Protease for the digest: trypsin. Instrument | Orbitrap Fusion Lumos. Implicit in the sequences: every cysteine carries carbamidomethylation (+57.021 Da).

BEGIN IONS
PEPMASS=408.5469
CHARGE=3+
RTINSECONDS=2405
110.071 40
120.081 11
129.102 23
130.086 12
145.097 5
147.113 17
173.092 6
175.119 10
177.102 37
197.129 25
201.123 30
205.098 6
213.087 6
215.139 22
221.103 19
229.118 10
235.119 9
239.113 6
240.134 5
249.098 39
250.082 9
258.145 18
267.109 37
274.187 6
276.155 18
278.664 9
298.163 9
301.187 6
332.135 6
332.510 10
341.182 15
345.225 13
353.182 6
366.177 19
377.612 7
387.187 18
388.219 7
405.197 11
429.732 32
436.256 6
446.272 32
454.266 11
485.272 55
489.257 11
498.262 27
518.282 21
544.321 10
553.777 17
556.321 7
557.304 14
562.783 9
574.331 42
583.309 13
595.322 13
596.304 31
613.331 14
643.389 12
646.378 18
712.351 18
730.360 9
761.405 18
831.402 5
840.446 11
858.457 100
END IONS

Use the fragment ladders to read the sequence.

The neutral mass is 1222.619 Da for the 3+ precursor at m/z 408.5469.

Start at 19.018 (water plus a proton) and follow the y series from the C-terminus:
y1 147.113: +128.095 = K
y2 276.155: +129.042 = E
y3 405.197: +129.042 = E
y4 518.282: +113.085 = L/I
y5 646.378: +128.096 = K
y6 761.405: +115.027 = D
y7 858.457: +97.052 = P
Taking the last y ion from MH+ leaves 365.17 = a stretch of undetermined residues

For the b series, read from the N-terminus and start from a proton (1.007):
b2 229.118: +228.111 = tentatively D + L/I, or E + V, or M + P, order unknown
b3 366.177: +137.059 = H

Combined: [228.111 Da]HPDKLEEK. These steps give only the mass of each gap. Each L may be isoleucine.

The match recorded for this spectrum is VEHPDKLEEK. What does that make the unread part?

VE weighs 228.111, for the gap of 228.111.
Total: 1222.619 Da calculated, 1222.619 Da from the precursor.

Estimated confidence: 99%
Peak labels:
858.46: y7
110.07: Imm-H
249.10: internal EH-H2O
267.11: internal EH
429.73: y7++
201.12: a2
498.26: y8++
129.10: y1-H2O
518.28: y4
366.18: b3
276.16: y2
646.38: y5
387.19: y3-H2O
761.41: y6
712.35: internal PDKLEE
258.15: y2-H2O
147.11: y1
553.78: y9-H2O++
341.18: internal PDK
583.31: internal PDKLE
130.09: y1-NH3
840.45: y7-H2O
489.26: y8-H2O++
405.20: y3
454.27: internal PDKL
229.12: b2
332.51: y8+++
562.78: y9++
235.12: internal HP
213.09: internal PD
239.11: internal EH-CO